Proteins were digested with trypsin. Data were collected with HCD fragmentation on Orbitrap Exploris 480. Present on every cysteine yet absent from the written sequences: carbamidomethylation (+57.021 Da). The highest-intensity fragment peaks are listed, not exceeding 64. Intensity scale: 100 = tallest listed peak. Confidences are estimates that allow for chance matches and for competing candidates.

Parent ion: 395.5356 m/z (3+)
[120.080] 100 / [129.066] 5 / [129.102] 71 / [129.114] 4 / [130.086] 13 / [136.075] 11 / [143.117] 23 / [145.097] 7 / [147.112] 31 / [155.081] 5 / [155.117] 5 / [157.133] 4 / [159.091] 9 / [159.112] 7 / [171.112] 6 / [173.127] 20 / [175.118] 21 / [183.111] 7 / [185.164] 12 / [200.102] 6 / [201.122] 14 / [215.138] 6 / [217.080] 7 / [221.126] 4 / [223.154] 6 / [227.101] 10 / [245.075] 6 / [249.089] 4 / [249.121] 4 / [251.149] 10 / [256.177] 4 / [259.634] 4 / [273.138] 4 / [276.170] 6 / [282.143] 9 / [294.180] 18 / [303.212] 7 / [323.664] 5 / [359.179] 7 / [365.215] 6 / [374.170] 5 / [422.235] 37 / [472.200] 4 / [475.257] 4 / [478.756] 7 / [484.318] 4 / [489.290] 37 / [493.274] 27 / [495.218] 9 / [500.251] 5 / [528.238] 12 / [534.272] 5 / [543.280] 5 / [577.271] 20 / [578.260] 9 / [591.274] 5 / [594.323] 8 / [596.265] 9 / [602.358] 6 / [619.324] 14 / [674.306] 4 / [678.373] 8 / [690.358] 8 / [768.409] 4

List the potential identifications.
FKDEATAGAFK [almost certain, 99%]

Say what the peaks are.
120.080 [immonium F]; 129.102 [y1-18]; 130.086 [y1-17]; 147.112 [y1]; 183.111 [y3^2]; 200.102 [int AGA]; 276.170 [b2]; 294.180 [y2]; 365.215 [y3]; 374.170 [b3-17]; 422.235 [y4]; 493.274 [y5]; 591.274 [b5]; 594.323 [y6]; 674.306 [b6-18]

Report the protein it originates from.
Nuclear Pore complex Protein (npp-9, Q86G90), residues 864 to 874.

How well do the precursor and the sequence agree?
m/z calculated: 395.5364. Resulting error: -2.0 ppm.

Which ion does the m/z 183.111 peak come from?
The identity of the m/z 183.111 peak is y3^2: the last 3 residues (AFK), charge 2+.

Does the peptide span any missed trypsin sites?
Yes: after K2 (1 in all).